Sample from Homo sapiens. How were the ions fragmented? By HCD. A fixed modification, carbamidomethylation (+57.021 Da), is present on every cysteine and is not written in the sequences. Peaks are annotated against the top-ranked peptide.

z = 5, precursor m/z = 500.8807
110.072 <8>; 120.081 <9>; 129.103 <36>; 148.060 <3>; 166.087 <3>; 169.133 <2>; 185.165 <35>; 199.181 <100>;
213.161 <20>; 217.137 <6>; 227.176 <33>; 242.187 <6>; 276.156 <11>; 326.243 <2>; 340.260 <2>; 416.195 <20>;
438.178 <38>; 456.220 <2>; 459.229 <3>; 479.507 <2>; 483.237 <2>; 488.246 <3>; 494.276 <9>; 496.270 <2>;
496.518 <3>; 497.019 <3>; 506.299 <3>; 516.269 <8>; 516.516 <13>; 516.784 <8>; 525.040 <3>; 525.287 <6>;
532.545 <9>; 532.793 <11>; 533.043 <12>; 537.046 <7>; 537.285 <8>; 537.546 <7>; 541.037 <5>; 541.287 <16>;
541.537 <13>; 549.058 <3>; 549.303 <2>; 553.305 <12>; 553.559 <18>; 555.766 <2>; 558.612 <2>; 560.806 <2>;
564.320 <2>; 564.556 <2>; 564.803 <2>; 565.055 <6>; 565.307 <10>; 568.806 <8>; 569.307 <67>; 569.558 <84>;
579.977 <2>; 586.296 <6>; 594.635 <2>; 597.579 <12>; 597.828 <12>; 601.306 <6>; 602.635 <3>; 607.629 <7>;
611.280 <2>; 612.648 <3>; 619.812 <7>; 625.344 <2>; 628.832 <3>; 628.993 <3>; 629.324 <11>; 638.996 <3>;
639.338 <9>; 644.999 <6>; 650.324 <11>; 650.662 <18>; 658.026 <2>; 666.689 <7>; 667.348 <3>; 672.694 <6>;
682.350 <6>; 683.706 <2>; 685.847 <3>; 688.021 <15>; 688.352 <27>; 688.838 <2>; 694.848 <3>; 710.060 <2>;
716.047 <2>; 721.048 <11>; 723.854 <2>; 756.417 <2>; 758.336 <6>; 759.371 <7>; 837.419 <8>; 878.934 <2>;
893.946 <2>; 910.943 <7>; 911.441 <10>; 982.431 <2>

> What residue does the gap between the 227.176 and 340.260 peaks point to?
A difference of 113.084 is observed; it matches leucine or isoleucine (L/I), residue mass 113.084.

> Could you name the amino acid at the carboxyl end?
Glutamate, i.e. E.

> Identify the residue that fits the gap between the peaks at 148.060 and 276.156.
The interval measures 128.096 and matches lysine (K), residue mass 128.095.

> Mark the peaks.
ion	m/z
y1 +E	148.060
y2 +K	276.156
y6	758.336
y8 +SH	982.431
y9²⁺ +K	555.766
y10²⁺ +K	619.812
y11²⁺ +H	688.352
y11³⁺	459.229
y12²⁺ +A	723.854
y13²⁺ +A	759.371
y15²⁺ +GV	837.419
y15³⁺	558.612
y16²⁺ +M(ox)	910.943
y16³⁺	607.629
y17³⁺ +K	650.324
y18³⁺ +I	688.021
y19³⁺ +V	721.048
b2 +LI	227.176
b3 +L	340.260
y5-H2O	611.280
a2	199.181
int. ILV	326.243
imm(H)	110.072
y17³⁺ isotope	650.662
y16²⁺ isotope	911.441

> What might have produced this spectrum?
LILVIKM(ox)GVAAHKKSHEESHKE
Estimated confidence: high, 99%
Other contenders: nothing close